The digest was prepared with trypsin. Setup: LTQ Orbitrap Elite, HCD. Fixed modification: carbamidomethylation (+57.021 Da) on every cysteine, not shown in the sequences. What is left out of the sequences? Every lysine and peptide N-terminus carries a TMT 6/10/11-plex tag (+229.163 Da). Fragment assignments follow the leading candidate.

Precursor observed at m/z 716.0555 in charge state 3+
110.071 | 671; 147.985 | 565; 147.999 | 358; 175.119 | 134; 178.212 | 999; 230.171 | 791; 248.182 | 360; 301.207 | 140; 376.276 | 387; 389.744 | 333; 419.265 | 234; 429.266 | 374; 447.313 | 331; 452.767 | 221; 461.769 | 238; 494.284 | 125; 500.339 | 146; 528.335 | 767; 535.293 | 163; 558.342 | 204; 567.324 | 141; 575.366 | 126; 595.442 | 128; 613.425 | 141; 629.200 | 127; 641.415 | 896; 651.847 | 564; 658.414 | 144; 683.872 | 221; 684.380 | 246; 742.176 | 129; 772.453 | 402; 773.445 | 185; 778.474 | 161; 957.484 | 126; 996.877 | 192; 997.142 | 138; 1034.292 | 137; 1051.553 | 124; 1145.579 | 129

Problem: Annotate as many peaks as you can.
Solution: y1 +K 376.28 | y2 +A 447.31 | y3 +Q 575.37 | b1 +A 301.21 | b3 +GA 429.27 | b4 +V 528.34 | b5 +L 641.42 | b6 +H 778.47 | b6++ 389.74 | b8++ +SG 461.77 | y3-NH3 558.34 | y5-CH4SO 772.45 | b8-H2O++ 452.77 | b9-H2O 1051.55 | a4 500.34 | a5 613.43 | immonium H 110.07 | intact tag 230.17

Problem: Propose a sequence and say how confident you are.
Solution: AGAVLHSGM(ox)QINM(ox)QAK
Reliability: very high

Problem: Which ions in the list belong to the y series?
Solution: y1, y2 and y3.

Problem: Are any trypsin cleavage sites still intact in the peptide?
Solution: Count: 0.

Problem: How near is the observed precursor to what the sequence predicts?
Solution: Theoretical m/z 716.0553; mass error +0.3 ppm.

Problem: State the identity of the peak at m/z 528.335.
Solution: For m/z 528.335, the assignment is b4: the first 4 residues (AGAV), charge 1+.